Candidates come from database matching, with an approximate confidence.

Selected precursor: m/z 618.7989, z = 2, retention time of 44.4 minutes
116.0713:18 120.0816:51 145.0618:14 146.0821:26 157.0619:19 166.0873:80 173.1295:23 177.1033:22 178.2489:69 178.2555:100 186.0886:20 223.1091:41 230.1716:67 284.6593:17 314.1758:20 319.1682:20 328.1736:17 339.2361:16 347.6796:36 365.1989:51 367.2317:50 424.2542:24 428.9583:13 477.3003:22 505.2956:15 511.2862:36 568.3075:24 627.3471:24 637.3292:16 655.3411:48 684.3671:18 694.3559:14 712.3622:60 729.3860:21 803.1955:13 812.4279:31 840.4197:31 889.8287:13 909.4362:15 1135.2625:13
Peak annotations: 166.0873 (y1 +F) | 223.1091 (y2 +G) | 367.2317 (b1 +[+229.1629]-H) | 424.2542 (b2 +G) | 511.2862 (b3 +S) | 568.3075 (b4 +G) | 655.3411 (b5 +S) | 328.1736 (b5(2+)) | 712.3622 (b6 +G) | 840.4197 (b7 +Q) | 637.3292 (b5-18) | 319.1682 (b5-18(2+)) | 694.3559 (b6-18) | 347.6796 (b6-18(2+)) | 909.4362 (b8-18) | 339.2361 (a1) | 627.3471 (a5) | 684.3671 (a6) | 812.4279 (a7) | 145.0618 (int. GS) | 186.0886 (int. GQ) | 120.0816 (immonium F) | 230.1716 (tag ion)
Call: [+229.1629]-HGSGSGQSSGF (99%)
Modifications: a TMT 6/10/11-plex tag on the N-terminus | Elemental formula: C48[13C]4H78N15[15N]O19 | Intensity explained: 61% | Bonds covered: 9 of 10 | Observed mass: 1235.583 Da | Specificity: one end was not made by the enzyme

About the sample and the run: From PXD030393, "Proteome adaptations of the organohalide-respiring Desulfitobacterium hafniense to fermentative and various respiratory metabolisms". The sample comes from Desulfitobacterium hafniense DCB-2. Enzyme used for proteolysis: trypsin. Spectra from Orbitrap Fusion Lumos, fragmentation method HCD.